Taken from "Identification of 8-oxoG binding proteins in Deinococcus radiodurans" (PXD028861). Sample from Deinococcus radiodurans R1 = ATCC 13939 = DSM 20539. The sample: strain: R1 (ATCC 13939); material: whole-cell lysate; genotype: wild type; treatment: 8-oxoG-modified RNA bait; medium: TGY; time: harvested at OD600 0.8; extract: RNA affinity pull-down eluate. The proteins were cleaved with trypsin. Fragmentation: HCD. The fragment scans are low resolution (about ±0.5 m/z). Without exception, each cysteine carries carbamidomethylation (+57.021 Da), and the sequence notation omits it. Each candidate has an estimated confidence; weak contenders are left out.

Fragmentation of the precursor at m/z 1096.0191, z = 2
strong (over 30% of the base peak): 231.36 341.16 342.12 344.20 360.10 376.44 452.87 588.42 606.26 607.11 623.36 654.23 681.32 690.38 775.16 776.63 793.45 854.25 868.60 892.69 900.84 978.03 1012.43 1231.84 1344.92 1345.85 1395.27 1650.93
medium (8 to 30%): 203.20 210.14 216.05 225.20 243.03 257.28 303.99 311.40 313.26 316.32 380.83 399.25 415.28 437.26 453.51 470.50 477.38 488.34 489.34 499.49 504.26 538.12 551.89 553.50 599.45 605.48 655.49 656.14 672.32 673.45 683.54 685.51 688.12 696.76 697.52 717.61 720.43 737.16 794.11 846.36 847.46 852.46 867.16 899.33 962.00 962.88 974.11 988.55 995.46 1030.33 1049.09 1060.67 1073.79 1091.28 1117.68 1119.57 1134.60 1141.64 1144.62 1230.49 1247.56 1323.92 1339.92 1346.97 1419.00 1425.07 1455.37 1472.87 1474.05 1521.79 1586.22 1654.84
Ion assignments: 793.45 [y7], 892.69 [y8], 1134.60 [y10], 1344.92 [y12], 1472.87 [y13], 737.16 [y13^2], 1586.22 [y14], 376.44 [b3], 477.38 [b4], 606.26 [b5], 847.46 [b7], 1117.68 [y10-17], 588.42 [b5-18], 1345.85 [y12 M+1]
Interpretation: FVETEIQPLNQVGDQEGCK 0.99
Chemical formula: C93H147N25O34S
Calculated mass: 2190.0263 Da
Precursor mass error: -1.2 ppm
Matched intensity: 21%
Protein: 3-methylmercaptopropionyl-CoA dehydrogenase (DR_2361, Q9RRX1)
Residues: 52-70
Neutral mass: 2190.024 Da